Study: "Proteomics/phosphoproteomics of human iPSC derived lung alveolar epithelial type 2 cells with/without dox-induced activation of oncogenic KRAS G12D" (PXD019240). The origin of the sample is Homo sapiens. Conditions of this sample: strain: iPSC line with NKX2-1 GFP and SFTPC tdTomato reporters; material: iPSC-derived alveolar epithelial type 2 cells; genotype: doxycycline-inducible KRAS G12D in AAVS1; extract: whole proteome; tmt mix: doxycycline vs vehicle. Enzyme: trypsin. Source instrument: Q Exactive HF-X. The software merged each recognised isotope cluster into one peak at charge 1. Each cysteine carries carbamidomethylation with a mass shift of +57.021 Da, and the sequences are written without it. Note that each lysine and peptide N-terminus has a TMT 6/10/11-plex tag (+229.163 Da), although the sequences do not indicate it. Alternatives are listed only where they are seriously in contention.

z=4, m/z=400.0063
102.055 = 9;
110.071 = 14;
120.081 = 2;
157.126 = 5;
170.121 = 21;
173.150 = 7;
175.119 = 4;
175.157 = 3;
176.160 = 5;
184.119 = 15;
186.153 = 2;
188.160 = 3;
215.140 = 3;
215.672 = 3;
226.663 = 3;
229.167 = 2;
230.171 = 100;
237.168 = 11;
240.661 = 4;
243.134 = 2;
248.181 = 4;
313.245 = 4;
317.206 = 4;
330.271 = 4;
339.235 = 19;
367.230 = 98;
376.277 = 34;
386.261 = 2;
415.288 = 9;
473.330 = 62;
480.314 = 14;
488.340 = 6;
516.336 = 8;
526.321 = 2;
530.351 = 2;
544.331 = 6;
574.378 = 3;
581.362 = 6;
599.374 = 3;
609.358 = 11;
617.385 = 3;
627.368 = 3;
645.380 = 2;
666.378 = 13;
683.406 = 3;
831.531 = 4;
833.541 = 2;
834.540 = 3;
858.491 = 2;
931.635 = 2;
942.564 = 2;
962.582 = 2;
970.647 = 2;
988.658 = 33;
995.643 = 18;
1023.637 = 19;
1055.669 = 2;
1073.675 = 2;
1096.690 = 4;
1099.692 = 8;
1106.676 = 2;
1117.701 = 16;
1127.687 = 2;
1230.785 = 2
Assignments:
y1 376.277
y2 473.330
y2²⁺ 237.168
y3 574.378
y4 931.635
y5 988.658
y6 1117.701
y7 1230.785
b1 367.230
b1²⁺ 184.119
b2 480.314
b2²⁺ 240.661
b3 609.358
b4 666.378
b5 1023.637
y5-H2O 970.647
y6-H2O 1099.692
b6-H2O 1106.676
a1 339.235
a3 581.362
a5 995.643
internal-LE-CO 215.140
internal-LE 243.134
internal-GK 415.288
internal-GKT 516.336
internal-EGK-H2O 526.321
internal-EGK 544.331
internal-EGKT 645.380
immonium E 102.055
immonium H 110.071
tag ion 230.171
Candidate: HLEGKTPK
Match probability: 0.99
Mods: only the fixed ones
Monoisotopic mass: 1595.9968 Da
Species: Homo sapiens
Observed mass: 1595.996 Da
Residues whose order the peaks leave open: none